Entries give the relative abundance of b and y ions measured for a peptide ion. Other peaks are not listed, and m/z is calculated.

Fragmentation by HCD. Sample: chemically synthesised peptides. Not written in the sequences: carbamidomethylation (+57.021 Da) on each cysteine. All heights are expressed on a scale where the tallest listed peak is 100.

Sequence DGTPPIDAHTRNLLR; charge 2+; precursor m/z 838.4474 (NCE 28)
175.119	7	y1
274.103	1	b3
401.287	1	y3
490.791	48	y8²⁺
548.305	1	y9²⁺
694.849	1	b13²⁺
696.320	1	b7
701.899	18	y12²⁺
752.423	3	y13²⁺
780.934	100	y14²⁺
980.575	3	y8
1501.776	3	b14

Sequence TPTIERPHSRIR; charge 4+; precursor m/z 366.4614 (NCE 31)
175.119	21	y1
199.108	9	b2
383.228	14	y6²⁺
388.563	27	y9³⁺
422.246	100	y10³⁺
454.597	53	y11³⁺
582.341	10	y9²⁺
632.865	20	y10²⁺

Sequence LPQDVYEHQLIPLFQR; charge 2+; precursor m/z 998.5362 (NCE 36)
175.119	21	y1
211.144	17	b2
303.178	6	y2
450.246	11	y3
454.230	22	b4
553.298	9	b5
576.338	4	y9²⁺
660.383	100	y5
716.361	4	b6
773.467	22	y6
845.404	5	b7
886.551	27	y7
941.994	5	y15²⁺
1014.609	28	y8
1110.521	19	b9
1151.668	41	y9
1223.605	8	b10
1280.711	22	y10
1443.774	30	y11
1542.843	9	y12
1657.870	5	y13

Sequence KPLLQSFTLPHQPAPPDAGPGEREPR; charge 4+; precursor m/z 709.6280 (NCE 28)
175.119	1	y1
226.155	4	b2
272.172	29	y2
279.161	1	y4²⁺
339.239	3	b3
426.546	4	y12³⁺
449.230	1	y8²⁺
450.225	1	y13³⁺
452.323	3	b4
482.576	2	y14³⁺
484.749	40	y9²⁺
514.811	1	b9²⁺
525.262	1	y15³⁺
542.263	1	y10²⁺
557.315	1	y4
563.337	2	b10²⁺
570.948	1	y16³⁺
580.382	1	b5
590.789	2	y11²⁺
603.299	11	y17³⁺
631.866	17	b11²⁺
639.315	14	y12²⁺
640.994	1	y18³⁺
667.414	1	b6
674.677	1	y19³⁺
674.834	3	y13²⁺
695.896	47	b12²⁺
723.360	100	y14²⁺
744.422	1	b13²⁺
752.710	2	y21³⁺
779.941	5	b14²⁺
787.390	6	y15²⁺
795.396	3	y22³⁺
814.482	1	b7
833.091	3	y23³⁺
855.447	7	b24³⁺
855.919	1	y16²⁺
870.786	3	y24³⁺
903.137	3	y25³⁺
904.445	5	y17²⁺
915.530	1	b8
934.507	5	b17²⁺
968.491	1	y9
1028.614	7	b9
1125.667	1	b10
1128.561	1	y21²⁺
1262.726	2	b11
1390.784	1	b12

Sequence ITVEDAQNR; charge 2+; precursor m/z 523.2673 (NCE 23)
175.119	2	y1
215.139	60	b2
289.162	5	y2
314.207	3	b3
366.667	1	y6²⁺
416.201	40	y7²⁺
417.220	7	y3
443.250	10	b4
466.725	17	y8²⁺
488.258	13	y4
558.277	4	b5
603.284	36	y5
629.314	2	b6
732.327	66	y6
757.373	1	b7
831.396	100	y7
871.416	1	b8
932.443	28	y8

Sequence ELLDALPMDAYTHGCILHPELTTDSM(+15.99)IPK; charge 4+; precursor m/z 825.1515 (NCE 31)
147.113	7	y1
243.134	54	b2
244.166	59	y2
356.218	5	b3
357.250	3	y3
471.245	7	b4
542.282	19	b5
591.317	10	y5
624.313	18	y11²⁺
655.366	6	b6
692.842	5	y12²⁺
706.344	3	y6
767.373	5	y20³⁺
797.389	3	b21³⁺
805.716	4	y21³⁺
807.392	6	y7
849.396	6	y22³⁺
881.747	100	y23³⁺
885.942	2	y15²⁺
908.439	7	y8
914.453	10	y16²⁺
919.441	17	y24³⁺
943.120	5	y25³⁺
981.463	9	y26³⁺
982.982	7	y17²⁺
998.486	3	b9
1019.157	5	y27³⁺
1021.523	7	y9
1115.038	5	y19²⁺
1150.556	7	y20²⁺
1150.566	7	y10
1208.070	6	y21²⁺
1247.619	21	y11
1322.116	13	y23²⁺

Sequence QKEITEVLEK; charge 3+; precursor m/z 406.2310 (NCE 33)
147.113	79	y1
244.658	4	y4²⁺
257.161	6	b2
276.155	74	y2
359.703	2	y6²⁺
386.203	30	b3
389.239	100	y3
488.308	64	y4
499.287	5	b4
535.790	2	b9²⁺
544.814	1	y9²⁺
600.335	11	b5
617.350	41	y5
718.398	18	y6
729.378	5	b6
828.446	2	b7
831.482	3	y7
960.525	3	y8

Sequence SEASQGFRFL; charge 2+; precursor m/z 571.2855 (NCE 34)
132.102	3	y1
217.082	100	b2
279.170	6	y2
288.119	23	b3
375.151	4	b4
384.214	2	y6²⁺
427.730	1	y7²⁺
432.204	1	b8²⁺
435.271	12	y3
463.248	1	y8²⁺
503.210	1	b5
582.340	12	y4
639.361	87	y5
767.420	38	y6
854.452	69	y7
863.401	5	b8
925.489	81	y8
1010.469	1	b9
1054.532	1	y9

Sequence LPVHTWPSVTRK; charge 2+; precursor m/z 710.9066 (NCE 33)
147.113	4	y1
211.144	30	b2
303.214	2	y2
310.213	7	b3
404.262	4	y3
447.271	22	b4
548.319	14	b5
556.304	54	y9²⁺
605.838	9	y10²⁺
637.854	14	b11²⁺
654.365	46	y11²⁺
687.415	100	y6
734.398	7	b6
873.494	67	y7
974.542	83	y8
1111.601	33	y9
1210.669	23	y10
1307.722	4	y11

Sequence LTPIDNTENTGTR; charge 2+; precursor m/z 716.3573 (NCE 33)
175.119	20	y1
215.139	12	b2
333.188	5	y3
434.236	4	y4
548.279	11	y5
609.291	100	y11²⁺
659.815	12	y12²⁺
677.321	20	y6
778.369	16	y7
884.436	5	b8
892.412	28	y8
1007.439	86	y9
1120.523	23	y10
1217.576	38	y11

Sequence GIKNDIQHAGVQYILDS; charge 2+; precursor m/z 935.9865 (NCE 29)
106.050	1	y1
171.113	3	b2
221.077	6	y2
299.208	2	b3
334.161	8	y3
413.251	5	b4
447.245	3	y4
489.262	1	b9²⁺
517.773	5	b10²⁺
528.278	9	b5
567.307	8	b11²⁺
610.308	5	y5
631.336	54	b12²⁺
641.362	8	b6
712.868	100	b13²⁺
738.367	4	y6
769.410	81	b14²⁺
769.420	81	b7
825.952	25	b15²⁺
850.934	4	y15²⁺
883.465	30	b16²⁺
906.479	11	b8
907.476	6	y16²⁺
965.494	1	y9
977.516	14	b9
1034.538	5	b10
1102.553	8	y10
1133.606	19	b11
1230.611	3	y11
1261.665	14	b12
1343.695	2	y12
1424.728	9	b13
1458.722	2	y13
1537.812	6	b14
1572.765	5	y14
1650.896	1	b15
1700.860	1	y15

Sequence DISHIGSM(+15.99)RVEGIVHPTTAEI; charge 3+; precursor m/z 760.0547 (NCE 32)
132.102	28	y1
229.118	62	b2
261.145	12	y2
316.150	12	b3
332.182	8	y3
429.195	70	b8²⁺
433.229	8	y4
453.209	91	b4
507.245	8	b9²⁺
534.277	9	y5
556.779	5	b10²⁺
566.293	48	b5
621.301	9	b11²⁺
623.315	11	b6
631.330	100	y6
649.812	28	b12²⁺
706.354	58	b13²⁺
755.888	55	b14²⁺
768.389	18	y7
784.909	6	y14²⁺
824.417	40	b15²⁺
856.935	35	y16²⁺
913.477	20	y17²⁺
982.007	9	y18²⁺
1025.523	11	y19²⁺
1510.768	5	b14

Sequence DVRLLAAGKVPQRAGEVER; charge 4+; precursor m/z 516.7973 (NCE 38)
175.119	10	y1
215.103	1	b2
299.190	1	b5²⁺
304.162	1	y2
334.708	1	b6²⁺
347.853	5	y9³⁺
371.204	5	b3
403.230	3	y3
408.720	1	y7²⁺
423.574	1	y11³⁺
442.581	1	y12³⁺
466.260	1	y13³⁺
472.749	4	y8²⁺
484.288	8	b4
489.939	1	y14³⁺
512.319	6	b10²⁺
521.275	100	y9²⁺
527.634	1	y15³⁺
532.273	1	y4
570.810	27	y10²⁺
589.294	2	y5
597.372	9	b5
617.362	2	y17³⁺
634.857	5	y11²⁺
650.385	1	y18³⁺
660.331	4	y6
663.368	17	y12²⁺
668.409	14	b6
698.886	10	y13²⁺
734.405	5	y14²⁺
739.446	8	b7
790.947	1	y15²⁺
796.468	12	b8
831.476	1	b16²⁺
924.562	4	b9
1041.544	1	y9